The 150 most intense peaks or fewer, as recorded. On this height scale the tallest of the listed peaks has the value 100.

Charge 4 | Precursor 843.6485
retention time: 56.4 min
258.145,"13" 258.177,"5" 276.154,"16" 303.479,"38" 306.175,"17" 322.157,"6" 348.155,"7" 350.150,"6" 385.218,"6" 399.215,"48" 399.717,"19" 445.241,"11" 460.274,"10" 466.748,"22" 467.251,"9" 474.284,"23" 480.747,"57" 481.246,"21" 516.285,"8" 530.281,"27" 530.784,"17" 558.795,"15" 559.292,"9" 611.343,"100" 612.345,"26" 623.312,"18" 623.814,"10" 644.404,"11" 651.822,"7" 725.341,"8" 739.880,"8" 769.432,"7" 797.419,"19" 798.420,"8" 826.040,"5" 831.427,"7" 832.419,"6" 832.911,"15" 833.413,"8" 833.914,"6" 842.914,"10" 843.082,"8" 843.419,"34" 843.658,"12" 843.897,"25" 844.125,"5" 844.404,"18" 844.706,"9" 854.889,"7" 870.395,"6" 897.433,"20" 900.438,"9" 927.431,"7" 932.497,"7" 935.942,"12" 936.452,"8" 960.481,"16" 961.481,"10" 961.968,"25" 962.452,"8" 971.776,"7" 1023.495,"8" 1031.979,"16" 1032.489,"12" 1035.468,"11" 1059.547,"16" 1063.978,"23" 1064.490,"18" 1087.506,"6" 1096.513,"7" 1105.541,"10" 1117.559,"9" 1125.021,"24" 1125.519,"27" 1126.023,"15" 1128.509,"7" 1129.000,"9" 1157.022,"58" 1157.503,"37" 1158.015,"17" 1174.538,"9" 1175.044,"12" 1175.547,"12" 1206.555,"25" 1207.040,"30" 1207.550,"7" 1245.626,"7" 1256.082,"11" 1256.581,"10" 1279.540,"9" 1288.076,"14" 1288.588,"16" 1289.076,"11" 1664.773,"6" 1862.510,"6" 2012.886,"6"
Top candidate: RAFVHWYVGEGM(+15.99)EEGEFSEAREDLAALEK
ID confidence: 99%
Could also be: none in contention
Bonds covered: 15 of 28 | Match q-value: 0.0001 | Order not fixed by the main ion series: R1-V4, G15-E16, F17-D23, L24-A25, A26-L27, E28-K29
Annotated peaks:
276.154 → y2
460.274 → y4
644.404 → y6
739.880 → y13^2+
832.911 → y15^2+
897.433 → y16^2+
961.968 → y17^2+
1035.468 → y18^2+
1063.978 → y19^2+
1128.509 → y20^2+
1157.022 → y21^2+
1206.555 → y22^2+
1288.076 → y23^2+
474.284 → b4
611.343 → b5
306.175 → b5^2+
797.419 → b6
399.215 → b6^2+
960.481 → b7
480.747 → b7^2+
1059.547 → b8
530.281 → b8^2+
558.795 → b9^2+
1245.626 → b10
623.312 → b10^2+
651.822 → b11^2+
725.341 → b12^2+
258.145 → y2-18
1031.979 → y19-64^2+
1096.513 → y20-64^2+
1125.021 → y21-64^2+
1256.082 → y23-64^2+
1279.540 → y23-17^2+
769.432 → a6
932.497 → a7
322.157 → internal-WY-28
350.150 → internal-WY
399.717 → b6^2+ isotope
481.246 → b7^2+ isotope
530.784 → b8^2+ isotope
559.292 → b9^2+ isotope
612.345 → b5 isotope
623.814 → b10^2+ isotope
798.420 → b6 isotope
833.413 → y15^2+ isotope
833.914 → y15^2+ 2nd isotope
961.481 → b7 isotope
1032.489 → y19-64^2+ isotope
1125.519 → y21-64^2+ isotope
1126.023 → y21-64^2+ 2nd isotope
1256.581 → y23-64^2+ isotope
1288.588 → y23^2+ isotope

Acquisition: Sample species: Drosophila melanogaster. Sample details: material: cultured cells; medium: Schneider's Drosophila medium; time: 48 h. Enzyme used for proteolysis: trypsin. Spectra were acquired by HCD fragmentation; the instrument was Q Exactive HF.